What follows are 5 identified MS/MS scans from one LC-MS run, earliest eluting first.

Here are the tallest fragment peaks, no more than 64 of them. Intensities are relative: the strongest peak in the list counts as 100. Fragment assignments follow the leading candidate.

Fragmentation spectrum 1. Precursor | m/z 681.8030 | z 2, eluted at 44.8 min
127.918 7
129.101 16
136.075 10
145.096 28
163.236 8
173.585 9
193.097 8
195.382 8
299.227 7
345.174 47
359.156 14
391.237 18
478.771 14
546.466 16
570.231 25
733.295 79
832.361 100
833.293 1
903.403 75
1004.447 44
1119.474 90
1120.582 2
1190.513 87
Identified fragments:
* 136.075 = imm. Y
* 145.096 = a(2)
* 359.156 = b(4)
* 570.231 = y(4)
* 733.295 = y(5)
* 832.361 = y(6)
* 903.403 = y(7)
* 1004.447 = y(8)
* 1119.474 = y(9)
* 1190.513 = y(10)
Best candidate: TAADTAVYYC[+58.0055]AR [0.90]

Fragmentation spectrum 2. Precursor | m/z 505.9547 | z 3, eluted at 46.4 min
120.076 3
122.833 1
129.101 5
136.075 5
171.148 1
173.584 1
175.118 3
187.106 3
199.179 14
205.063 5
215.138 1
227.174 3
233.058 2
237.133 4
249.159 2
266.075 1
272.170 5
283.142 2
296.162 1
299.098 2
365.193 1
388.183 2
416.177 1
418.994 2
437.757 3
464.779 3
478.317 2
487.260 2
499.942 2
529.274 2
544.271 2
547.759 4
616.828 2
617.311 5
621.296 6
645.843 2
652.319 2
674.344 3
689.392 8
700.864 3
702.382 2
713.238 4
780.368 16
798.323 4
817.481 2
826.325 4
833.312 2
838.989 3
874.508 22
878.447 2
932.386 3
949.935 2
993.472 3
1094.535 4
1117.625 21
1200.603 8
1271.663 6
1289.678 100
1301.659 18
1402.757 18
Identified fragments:
* 175.118 = y(1)
* 199.179 = a(2)
* 227.174 = b(2)
* 437.757 = y(8)^2
* 616.828 = y(12)^2
* 689.392 = y(6)
* 817.481 = y(7)
* 874.508 = y(8)
* 1117.625 = y(11)
* 1271.663 = y(13)-H2O
* 1289.678 = y(13)
* 1402.757 = y(14)
Best candidate: LIGDSGVGKSNLLSR [0.99]
Mods: none | Matched intensity: 55% | Peptide ends: one end was not made by the enzyme

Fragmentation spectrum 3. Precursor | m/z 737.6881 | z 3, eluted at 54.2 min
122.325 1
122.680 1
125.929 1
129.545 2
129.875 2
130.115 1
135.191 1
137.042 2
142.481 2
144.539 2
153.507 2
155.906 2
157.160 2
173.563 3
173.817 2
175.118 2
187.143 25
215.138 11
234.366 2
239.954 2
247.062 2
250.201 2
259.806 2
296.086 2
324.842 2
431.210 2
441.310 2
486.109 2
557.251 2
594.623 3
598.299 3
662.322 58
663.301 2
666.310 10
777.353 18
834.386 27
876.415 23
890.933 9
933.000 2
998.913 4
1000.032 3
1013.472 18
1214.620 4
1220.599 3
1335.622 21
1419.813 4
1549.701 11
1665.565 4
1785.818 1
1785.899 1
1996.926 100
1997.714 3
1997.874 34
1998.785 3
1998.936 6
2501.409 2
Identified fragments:
* 175.118 = y(1)
* 187.143 = a(2)
* 215.138 = b(2)
* 431.210 = b(4)
* 662.322 = y(5)
* 666.310 = y(16)^3
* 777.353 = y(6)
* 834.386 = y(13)^2
* 876.415 = y(7)
* 890.933 = y(14)^2
* 1013.472 = y(8)
* 1335.622 = b(11)
* 1549.701 = b(13)
* 1996.926 = y(16)
Best candidate: TLSELHC[+58.0055]DKLHVDPENFR [0.90]

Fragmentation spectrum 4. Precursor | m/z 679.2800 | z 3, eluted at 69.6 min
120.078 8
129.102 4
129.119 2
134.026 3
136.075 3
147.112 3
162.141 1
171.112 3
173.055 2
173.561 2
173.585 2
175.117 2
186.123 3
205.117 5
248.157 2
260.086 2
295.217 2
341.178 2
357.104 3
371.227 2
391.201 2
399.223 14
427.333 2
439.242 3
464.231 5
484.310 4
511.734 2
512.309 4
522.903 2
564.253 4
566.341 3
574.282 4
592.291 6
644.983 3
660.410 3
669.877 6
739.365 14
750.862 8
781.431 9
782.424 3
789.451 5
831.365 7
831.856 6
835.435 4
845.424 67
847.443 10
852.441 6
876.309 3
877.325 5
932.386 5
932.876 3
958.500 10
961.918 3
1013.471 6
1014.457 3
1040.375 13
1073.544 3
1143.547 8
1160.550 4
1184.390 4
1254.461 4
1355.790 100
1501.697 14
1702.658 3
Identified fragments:
* 120.078 = imm. F
* 129.102 = y(1)-H2O
* 147.112 = y(1)
* 173.055 = b(2)
* 248.157 = y(2)
* 260.086 = b(3)
* 341.178 = internal PDK
* 357.104 = b(4)-H2O
* 464.231 = y(4)
* 574.282 = y(5)-H2O
* 592.291 = y(5)
* 739.365 = y(6)
* 750.862 = y(12)^2
* 831.365 = y(13)^2
* 835.435 = y(7)-NH3
* 852.441 = y(7)
* 876.309 = b(8)
* 932.386 = y(15)^2
* 1013.471 = y(8)
* 1160.550 = y(9)
* 1184.390 = b(10)
Best candidate: N[+0.9840]GSDC[+58.0055]PDKFC[+58.0055]LFQSETK [0.90]

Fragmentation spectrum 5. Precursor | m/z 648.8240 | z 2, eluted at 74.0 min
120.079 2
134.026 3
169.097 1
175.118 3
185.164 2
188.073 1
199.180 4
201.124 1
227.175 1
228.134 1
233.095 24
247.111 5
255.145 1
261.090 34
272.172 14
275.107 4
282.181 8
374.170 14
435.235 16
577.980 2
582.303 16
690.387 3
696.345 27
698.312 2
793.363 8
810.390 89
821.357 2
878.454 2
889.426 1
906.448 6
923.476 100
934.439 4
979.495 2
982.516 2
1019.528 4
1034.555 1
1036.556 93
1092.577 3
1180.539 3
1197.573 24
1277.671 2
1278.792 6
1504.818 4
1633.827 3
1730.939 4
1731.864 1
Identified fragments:
* 120.079 = imm. F
* 175.118 = y(1)
* 199.180 = internal LL-CO
* 227.175 = internal LL
* 228.134 = internal LN
* 233.095 = a(2)
* 247.111 = internal C[+58.0055]L-CO
* 255.145 = y(2)-NH3
* 261.090 = b(2)
* 272.172 = y(2)
* 275.107 = internal C[+58.0055]L
* 374.170 = b(3)
* 435.235 = y(3)
* 582.303 = y(4)
* 696.345 = y(5)
* 698.312 = b(6)-NH3
* 793.363 = y(6)-NH3
* 810.390 = y(6)
* 906.448 = y(7)-NH3
* 923.476 = y(7)
* 1019.528 = y(8)-NH3
* 1036.556 = y(8)
* 1180.539 = y(9)-NH3
* 1197.573 = y(9)
Best candidate: VC[+58.0055]LLNNFYPR [0.90]

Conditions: The sample material stems from Homo sapiens. Stones ground on dry ice, extracted in guanidine HCl/EDTA, FASP with trypsin digestion, C18 and SDB-RPS StageTip cleanup; nanoLC-MS/MS on Orbitrap Fusion, EasySpray C18, positive mode DDA top 20 HCD. The sample: material: kidney matrix stone; clinical group: nephrolithiasis; extract: guanidine HCl/EDTA protein extract, tryptic digest. Protein digestion was performed with trypsin. Spectra were acquired on Orbitrap Fusion.